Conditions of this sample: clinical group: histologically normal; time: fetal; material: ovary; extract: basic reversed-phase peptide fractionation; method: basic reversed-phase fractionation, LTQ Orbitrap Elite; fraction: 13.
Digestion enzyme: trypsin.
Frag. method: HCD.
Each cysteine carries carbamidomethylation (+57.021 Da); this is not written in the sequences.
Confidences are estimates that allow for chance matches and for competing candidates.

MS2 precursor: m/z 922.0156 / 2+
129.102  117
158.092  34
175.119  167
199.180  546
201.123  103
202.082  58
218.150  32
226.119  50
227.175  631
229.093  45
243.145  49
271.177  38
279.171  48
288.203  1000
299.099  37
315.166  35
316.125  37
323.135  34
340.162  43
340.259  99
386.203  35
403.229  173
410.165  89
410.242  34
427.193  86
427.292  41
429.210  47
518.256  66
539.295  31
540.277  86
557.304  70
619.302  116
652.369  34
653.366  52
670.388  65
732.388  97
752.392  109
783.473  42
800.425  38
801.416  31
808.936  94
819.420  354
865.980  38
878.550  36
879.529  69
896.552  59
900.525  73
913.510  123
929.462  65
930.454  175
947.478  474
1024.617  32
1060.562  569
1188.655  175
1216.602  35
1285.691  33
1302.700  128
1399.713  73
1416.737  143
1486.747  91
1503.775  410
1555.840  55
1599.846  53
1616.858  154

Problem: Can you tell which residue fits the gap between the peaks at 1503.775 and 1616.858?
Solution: Between the peaks lies a gap of 113.083, matching leucine or isoleucine (L/I), for which the residue mass is 113.084.

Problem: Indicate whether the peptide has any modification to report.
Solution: No, none.

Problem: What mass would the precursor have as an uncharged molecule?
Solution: 1842.017 Da, from (m/z − 1.00728) × 2.

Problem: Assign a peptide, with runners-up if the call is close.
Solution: LIISNNKLQSLTDDLR
Match probability: 0.99

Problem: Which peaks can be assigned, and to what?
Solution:
- y2, 288.203
- b2, 227.175
- y9, 1060.562
- a2, 199.180
- y8, 947.478
- y13, 1503.775
- y7, 819.420
- y8-NH3, 930.454
- y10, 1188.655
- y3, 403.229
- y1, 175.119
- y14, 1616.858
- y12, 1416.737
- y11, 1302.700
- parent-NH3++, 913.510
- y5, 619.302
- y13++, 752.392
- int(IS), 201.123
- b3, 340.259
- y6, 732.388
- y14++, 808.936
- y13-NH3, 1486.747
- y12-NH3, 1399.713
- b8-NH3, 879.529
- y4, 518.256
- y8-H2O, 929.462
- b8, 896.552
- int(SN), 202.082
- b14, 1555.840
- y14-NH3, 1599.846
- int(NK), 243.145
- int(ISNN), 429.210
- int(NN), 229.093
- b7, 783.473
- b4, 427.292
- y14-NH3++, 800.425
- y2-NH3, 271.177
- int(SNN), 316.125
- b8-H2O, 878.550
- y3-NH3, 386.203
- int(ISN), 315.166
- y1-NH3, 158.092
- b9, 1024.617
- y7-H2O, 801.416

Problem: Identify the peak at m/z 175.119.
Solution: Assignment for m/z 175.119: y1, i.e. the last residue (R), charge 1+.

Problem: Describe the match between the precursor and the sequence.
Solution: The mass error is -2.4 ppm, as the calculated m/z is 922.0178.